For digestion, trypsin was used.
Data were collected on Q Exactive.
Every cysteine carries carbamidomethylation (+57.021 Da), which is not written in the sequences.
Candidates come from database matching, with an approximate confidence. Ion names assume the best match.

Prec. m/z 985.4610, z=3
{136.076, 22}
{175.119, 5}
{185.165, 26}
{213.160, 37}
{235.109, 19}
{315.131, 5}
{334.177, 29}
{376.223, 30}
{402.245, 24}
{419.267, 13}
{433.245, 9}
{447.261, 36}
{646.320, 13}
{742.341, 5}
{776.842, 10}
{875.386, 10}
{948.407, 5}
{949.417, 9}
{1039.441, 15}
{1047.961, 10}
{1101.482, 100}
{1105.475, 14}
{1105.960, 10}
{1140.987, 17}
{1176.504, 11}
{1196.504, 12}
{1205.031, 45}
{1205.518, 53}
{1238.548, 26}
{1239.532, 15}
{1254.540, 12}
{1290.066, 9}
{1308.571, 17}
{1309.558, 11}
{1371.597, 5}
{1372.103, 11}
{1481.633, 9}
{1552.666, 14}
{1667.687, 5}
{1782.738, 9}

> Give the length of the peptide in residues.
27 residues long.

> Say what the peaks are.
[(175.119, "y1 +R"), (402.245, "y3 +QV"), (646.320, "y5 +ED"), (875.386, "y7 +ND"), (1101.482, "y9 +PE"), (1238.548, "y10 +H"), (1481.633, "y12 +GW"), (1552.666, "y13 +A"), (776.842, "y13++"), (1667.687, "y14 +D"), (1782.738, "y15 +D"), (948.407, "y16++ +L"), (1047.961, "y18++ +QA"), (1105.475, "y19++ +D"), (1140.987, "y20++ +A"), (1176.504, "y21++ +A"), (1205.031, "y22++ +G"), (1254.540, "y23++ +V"), (1290.066, "y24++ +A"), (1371.597, "y25++ +Y"), (213.160, "b2 +IV"), (376.223, "b3 +Y"), (447.261, "b4 +A"), (1039.441, "y18-NH3++"), (1196.504, "y22-NH3++"), (185.165, "a2"), (419.267, "a4"), (235.109, "internal YA"), (315.131, "internal ADQ"), (334.177, "internal VYA"), (433.245, "internal VYAV"), (136.076, "imm Y"), (1372.103, "y25++ isotope")]

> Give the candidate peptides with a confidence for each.
IVYAVGAADQALDDAGWHPENDEDQVR
Posterior probability: 99%